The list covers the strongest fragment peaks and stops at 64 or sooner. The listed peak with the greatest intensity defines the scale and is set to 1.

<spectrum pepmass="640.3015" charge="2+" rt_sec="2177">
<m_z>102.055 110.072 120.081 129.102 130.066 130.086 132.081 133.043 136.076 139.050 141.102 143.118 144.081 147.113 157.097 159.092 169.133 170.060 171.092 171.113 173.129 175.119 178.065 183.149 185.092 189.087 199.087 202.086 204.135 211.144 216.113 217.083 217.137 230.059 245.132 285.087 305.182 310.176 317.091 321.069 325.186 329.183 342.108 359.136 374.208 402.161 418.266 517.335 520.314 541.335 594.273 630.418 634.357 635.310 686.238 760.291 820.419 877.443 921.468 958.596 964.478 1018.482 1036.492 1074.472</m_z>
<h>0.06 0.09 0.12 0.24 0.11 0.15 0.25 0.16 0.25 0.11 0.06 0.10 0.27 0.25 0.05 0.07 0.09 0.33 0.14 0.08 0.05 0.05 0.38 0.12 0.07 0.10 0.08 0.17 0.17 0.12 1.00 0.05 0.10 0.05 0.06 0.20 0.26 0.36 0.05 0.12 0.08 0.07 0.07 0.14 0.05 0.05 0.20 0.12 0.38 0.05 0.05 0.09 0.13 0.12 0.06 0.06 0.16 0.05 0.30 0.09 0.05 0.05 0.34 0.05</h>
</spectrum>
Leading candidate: [Carbamidomethyl]-WDTGENPIYK [0.80]
Precursor neutral mass: 1278.588 Da
Peak annotations: 102.055 = imm. E; 129.102 = y1-H2O; 130.086 = y1-NH3; 136.076 = imm. Y; 147.113 = y1; 159.092 = imm. W; 216.113 = a1; 310.176 = y2; 325.186 = internal NPI; 359.136 = b2; 374.208 = internal PIY; 402.161 = internal TGEN; 520.314 = y4; 634.357 = y5; 760.291 = b6; 820.419 = y7; 921.468 = y8; 1018.482 = y9-H2O; 1036.492 = y9

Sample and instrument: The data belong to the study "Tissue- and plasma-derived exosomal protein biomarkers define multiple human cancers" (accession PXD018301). The study's record names Homo sapiens and Mus musculus. The sample: strain: 4T1 (breast cancer cell line); material: exosomes from cell culture supernatant; extract: sequential ultracentrifugation, tryptic digest. The protease used was trypsin. Precursors were fragmented using HCD.